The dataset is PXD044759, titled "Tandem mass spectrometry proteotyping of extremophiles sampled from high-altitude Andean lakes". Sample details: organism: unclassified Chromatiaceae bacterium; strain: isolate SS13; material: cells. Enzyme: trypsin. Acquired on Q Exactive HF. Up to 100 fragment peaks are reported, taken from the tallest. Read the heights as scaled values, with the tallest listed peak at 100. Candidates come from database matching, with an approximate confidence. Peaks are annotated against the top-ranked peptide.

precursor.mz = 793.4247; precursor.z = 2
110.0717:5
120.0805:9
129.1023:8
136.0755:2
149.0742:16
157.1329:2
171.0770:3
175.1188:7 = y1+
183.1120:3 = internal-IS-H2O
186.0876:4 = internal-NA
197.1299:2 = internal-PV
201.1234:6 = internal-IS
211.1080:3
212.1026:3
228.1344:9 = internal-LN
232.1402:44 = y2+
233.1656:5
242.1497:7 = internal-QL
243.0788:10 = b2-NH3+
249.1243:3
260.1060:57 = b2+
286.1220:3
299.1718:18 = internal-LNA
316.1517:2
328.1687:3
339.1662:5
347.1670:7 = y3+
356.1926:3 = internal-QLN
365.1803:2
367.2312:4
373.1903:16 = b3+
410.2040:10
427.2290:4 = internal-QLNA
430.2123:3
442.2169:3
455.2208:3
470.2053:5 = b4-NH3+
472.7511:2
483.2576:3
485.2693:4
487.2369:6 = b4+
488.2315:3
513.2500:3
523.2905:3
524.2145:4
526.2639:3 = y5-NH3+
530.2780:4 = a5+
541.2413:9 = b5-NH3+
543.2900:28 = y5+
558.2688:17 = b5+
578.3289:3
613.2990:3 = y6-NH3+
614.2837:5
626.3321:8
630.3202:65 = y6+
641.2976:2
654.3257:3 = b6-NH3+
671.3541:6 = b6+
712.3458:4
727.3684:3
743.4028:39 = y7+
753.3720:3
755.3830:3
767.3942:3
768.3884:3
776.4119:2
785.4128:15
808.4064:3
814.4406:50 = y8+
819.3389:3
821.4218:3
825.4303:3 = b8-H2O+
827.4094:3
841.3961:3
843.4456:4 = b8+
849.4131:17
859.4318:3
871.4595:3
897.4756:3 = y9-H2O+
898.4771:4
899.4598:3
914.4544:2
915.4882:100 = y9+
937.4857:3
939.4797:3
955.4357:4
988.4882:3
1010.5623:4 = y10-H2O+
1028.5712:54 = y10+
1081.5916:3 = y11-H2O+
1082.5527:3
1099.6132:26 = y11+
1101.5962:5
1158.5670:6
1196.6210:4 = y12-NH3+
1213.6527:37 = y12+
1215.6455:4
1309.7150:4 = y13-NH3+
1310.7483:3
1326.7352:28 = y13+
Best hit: MQLNALTAISPVDGR
Posterior probability: 99%
Modifications: none; Formula: C67H116N20O22S; Monoisotopic mass: 1584.8294 Da; Explained intensity: 74%; Cleavages seen: 12 of 14; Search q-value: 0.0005; Measured neutral mass: 1584.835 Da; Residues the ladder does not order: M1-Q2, P11-V12